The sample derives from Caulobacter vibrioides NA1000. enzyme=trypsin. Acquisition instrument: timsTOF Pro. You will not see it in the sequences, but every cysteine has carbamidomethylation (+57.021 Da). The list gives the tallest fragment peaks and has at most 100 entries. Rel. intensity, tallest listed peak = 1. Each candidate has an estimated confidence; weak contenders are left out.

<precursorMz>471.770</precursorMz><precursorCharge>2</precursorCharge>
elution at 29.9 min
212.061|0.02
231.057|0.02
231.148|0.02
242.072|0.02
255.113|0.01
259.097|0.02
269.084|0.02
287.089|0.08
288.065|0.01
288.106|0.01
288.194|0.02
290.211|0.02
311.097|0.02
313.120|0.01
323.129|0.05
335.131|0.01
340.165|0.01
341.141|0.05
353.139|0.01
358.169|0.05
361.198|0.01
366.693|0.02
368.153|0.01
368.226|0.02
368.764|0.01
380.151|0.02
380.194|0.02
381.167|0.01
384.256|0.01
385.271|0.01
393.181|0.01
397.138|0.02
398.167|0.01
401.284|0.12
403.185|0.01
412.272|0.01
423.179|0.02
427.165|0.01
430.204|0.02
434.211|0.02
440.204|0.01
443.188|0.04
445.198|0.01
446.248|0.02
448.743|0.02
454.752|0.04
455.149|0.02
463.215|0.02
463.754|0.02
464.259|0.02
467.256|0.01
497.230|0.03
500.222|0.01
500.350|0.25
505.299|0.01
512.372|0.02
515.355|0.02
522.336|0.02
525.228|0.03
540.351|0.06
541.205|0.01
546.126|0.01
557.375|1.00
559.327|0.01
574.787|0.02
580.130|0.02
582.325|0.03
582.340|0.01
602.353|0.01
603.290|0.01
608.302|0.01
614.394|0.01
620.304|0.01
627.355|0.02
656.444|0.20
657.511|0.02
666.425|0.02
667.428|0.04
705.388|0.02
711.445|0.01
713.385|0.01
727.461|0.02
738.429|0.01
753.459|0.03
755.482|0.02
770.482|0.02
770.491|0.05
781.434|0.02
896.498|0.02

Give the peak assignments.
y3: 401.284
y4: 500.350
y5: 557.375
y6: 656.444
y7: 770.491
b5: 443.188
y3-NH3: 384.256
y5-NH3: 540.351
y7-NH3: 753.459
b3-H2O: 269.084
b4-H2O: 368.153
b6-NH3: 525.228

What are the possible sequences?
GDNVGVLLR
Match confidence: secure, 99%
Other possibilities: nothing close

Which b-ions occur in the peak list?
b5.